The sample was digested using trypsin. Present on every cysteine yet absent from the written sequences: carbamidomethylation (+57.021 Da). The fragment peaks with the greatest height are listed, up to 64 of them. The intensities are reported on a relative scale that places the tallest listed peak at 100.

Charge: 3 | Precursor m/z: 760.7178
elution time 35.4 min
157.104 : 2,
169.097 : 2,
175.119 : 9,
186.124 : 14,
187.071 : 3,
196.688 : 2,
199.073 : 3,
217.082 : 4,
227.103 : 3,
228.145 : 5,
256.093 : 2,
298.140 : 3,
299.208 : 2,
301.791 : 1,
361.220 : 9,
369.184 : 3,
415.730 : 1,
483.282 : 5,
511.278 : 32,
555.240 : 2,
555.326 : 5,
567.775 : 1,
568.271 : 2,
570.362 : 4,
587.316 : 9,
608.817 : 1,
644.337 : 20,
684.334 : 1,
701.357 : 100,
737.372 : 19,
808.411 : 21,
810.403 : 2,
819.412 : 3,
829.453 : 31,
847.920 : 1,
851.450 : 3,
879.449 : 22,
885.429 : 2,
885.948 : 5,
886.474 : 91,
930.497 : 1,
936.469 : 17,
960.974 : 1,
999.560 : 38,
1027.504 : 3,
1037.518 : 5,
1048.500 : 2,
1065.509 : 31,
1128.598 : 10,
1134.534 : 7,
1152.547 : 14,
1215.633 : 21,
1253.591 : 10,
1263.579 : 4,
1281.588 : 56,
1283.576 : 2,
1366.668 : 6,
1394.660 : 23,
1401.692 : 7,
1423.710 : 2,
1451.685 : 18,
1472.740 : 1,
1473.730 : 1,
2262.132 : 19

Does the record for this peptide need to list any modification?
No, none to report.

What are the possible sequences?
RAPWPEAAGESELGKGGPESVR
Certainty: firm, 99%

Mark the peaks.
701.357 = y7 | 886.474 = y9 | 1281.588 = b12 | 999.560 = y10 | 511.278 = b4 | 829.453 = y8 | 1065.509 = b10 | 1394.660 = b13 | 879.449 = b8 | 808.411 = b7 | 1215.633 = y12 | 644.337 = y6 | 737.372 = b6 | 1451.685 = b14 | 936.469 = b9 | 1152.547 = b11 | 186.124 = internal-GK | 1128.598 = y11 | 1253.591 = a12 | 587.316 = y5 | 175.119 = y1 | 361.220 = y3 | 1401.692 = y14 | 1134.534 = b11-H2O | 1366.668 = a13 | 483.282 = a4 | 228.145 = b2 | 1037.518 = a10 | 1263.579 = b12-H2O | 217.082 = internal-ES | 851.450 = a8 | 227.103 = internal-PE | 187.071 = internal-GE | 298.140 = internal-PEA | 199.073 = internal-ES-H2O | 885.429 = y18²⁺ | 299.208 = internal-LGK | 555.240 = internal-PEAAGE | 169.097 = internal-AP | 1472.740 = y15 | 684.334 = y7-NH3 | 567.775 = b11-H2O²⁺

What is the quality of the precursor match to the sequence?
theoretical_mz=760.7171; error=+0.9 ppm.

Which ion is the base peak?
At m/z 701.357 the ion is y7, which denotes the last 7 residues (GGPESVR), charge 1+.